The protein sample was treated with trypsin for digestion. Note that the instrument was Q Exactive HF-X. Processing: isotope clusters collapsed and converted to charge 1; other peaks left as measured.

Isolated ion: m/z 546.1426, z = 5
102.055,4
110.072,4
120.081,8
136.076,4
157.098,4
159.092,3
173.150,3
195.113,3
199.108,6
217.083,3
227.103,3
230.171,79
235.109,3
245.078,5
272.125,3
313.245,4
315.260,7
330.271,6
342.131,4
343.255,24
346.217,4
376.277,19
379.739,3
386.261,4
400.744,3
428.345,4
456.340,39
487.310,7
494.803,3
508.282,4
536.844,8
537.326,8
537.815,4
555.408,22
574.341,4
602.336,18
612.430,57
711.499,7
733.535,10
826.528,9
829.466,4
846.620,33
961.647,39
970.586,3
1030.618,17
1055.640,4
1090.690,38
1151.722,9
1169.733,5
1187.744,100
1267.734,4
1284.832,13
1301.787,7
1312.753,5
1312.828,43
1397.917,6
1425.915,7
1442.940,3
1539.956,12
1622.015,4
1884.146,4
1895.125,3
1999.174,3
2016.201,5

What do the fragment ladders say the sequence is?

The precursor at m/z 546.1426 with charge 5+ has a neutral mass of 2725.677 Da.

The y series is read from the C-terminus and starts from water plus a proton (19.018):
y1 376.277: +357.259 = K(+229.16)
y2 733.535: +357.258 = K(+229.16)
y3 846.620: +113.085 = L/I
y4 961.647: +115.027 = D
y5 1090.690: +129.043 = E
y6 1187.744: +97.054 = P
y7 1301.787: +114.043 = N
y 2016.201: +714.414 = an unassigned stretch
From the final y ion to the full peptide (MH+): 710.48 = an unassigned stretch

The b ladder begins at 1.007 (a proton) and is read from the N-terminus:
b1 343.255: +342.248 = L/I with the terminal +229.16
b2 456.340: +113.085 = L/I
b3 555.408: +99.068 = V
b4 612.430: +57.022 = G
b5 711.499: +99.069 = V
b6 826.528: +115.029 = D
b8 1312.828: +486.300 = perhaps E + K(+229.16) (order unknown)
b9 1425.915: +113.087 = L/I
b10 1539.956: +114.041 = N

What the steps support is [TMT6plex]-LLVGVD[gap 486.300]LNPEDLK[TMT6plex]K[TMT6plex]; they leave the rest open. L = Leu or Ile.

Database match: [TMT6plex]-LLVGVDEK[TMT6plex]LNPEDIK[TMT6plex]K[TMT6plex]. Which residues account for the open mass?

The gap of 486.300 is EK[TMT6plex], calculated 486.300.
Total: 2725.676 Da calculated, 2725.677 Da from the precursor.

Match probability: 0.99
What each peak is:
376.277: y1
733.535: y2
846.620: y3
961.647: y4
1090.690: y5
1187.744: y6
1301.787: y7
2016.201: y11
343.255: b1
456.340: b2
555.408: b3
612.430: b4
711.499: b5
826.528: b6
1312.828: b8
1425.915: b9
1539.956: b10
536.844: y5-H2O 2+
1169.733: y6-H2O
1884.146: y10-NH3
1999.174: y11-NH3
315.260: a1
428.345: a2
1284.832: a8
1397.917: a9
157.098: internal-VG
199.108: internal-PE-CO
217.083: internal-DE-CO
227.103: internal-PE
245.078: internal-DE
272.125: internal-GVD
342.131: internal-PED
487.310: internal-EK[TMT6plex]
602.336: internal-DEK[TMT6plex]
102.055: imm E
230.171: intact tag